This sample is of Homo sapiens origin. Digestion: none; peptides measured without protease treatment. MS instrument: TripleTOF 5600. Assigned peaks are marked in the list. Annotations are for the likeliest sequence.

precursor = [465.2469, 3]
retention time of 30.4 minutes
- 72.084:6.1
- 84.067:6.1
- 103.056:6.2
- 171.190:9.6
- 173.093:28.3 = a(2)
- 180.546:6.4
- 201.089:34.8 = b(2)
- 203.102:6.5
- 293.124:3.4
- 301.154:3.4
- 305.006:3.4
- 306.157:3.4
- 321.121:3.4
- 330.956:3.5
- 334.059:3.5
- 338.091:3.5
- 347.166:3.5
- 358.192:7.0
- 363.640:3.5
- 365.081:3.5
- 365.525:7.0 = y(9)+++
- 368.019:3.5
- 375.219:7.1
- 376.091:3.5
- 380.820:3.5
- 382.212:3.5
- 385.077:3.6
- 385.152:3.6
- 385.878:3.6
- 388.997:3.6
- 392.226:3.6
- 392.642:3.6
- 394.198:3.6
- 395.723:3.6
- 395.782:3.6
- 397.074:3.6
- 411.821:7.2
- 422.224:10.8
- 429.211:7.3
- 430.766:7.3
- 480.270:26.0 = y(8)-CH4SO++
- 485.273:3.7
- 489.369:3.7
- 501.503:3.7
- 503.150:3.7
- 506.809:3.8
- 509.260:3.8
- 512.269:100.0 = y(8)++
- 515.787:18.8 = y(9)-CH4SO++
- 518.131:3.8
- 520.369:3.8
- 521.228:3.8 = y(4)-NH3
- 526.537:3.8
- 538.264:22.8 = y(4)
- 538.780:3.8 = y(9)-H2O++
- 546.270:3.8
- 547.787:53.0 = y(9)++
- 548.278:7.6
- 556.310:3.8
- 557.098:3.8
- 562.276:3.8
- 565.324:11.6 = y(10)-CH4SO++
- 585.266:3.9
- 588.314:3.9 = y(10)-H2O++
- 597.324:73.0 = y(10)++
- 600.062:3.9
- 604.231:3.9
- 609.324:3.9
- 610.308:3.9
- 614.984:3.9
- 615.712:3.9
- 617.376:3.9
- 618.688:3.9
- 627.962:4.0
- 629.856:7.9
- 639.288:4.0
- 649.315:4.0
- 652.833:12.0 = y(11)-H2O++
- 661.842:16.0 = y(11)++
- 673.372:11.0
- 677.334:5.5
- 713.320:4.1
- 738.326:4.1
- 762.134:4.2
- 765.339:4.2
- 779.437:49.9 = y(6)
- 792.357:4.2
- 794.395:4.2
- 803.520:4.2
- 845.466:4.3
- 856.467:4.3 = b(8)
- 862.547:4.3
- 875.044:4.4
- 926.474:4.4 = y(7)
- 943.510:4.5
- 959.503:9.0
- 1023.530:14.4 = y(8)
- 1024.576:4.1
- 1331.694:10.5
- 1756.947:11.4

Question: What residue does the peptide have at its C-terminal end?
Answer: Y (tyrosine).

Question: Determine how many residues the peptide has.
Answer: 12 residues.

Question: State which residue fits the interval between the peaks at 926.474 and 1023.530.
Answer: The gap comes to 97.056. The residue that fits is proline (P), residue mass 97.053.

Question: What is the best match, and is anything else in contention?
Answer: AEVAPM(ox)LKAREY, probability 99%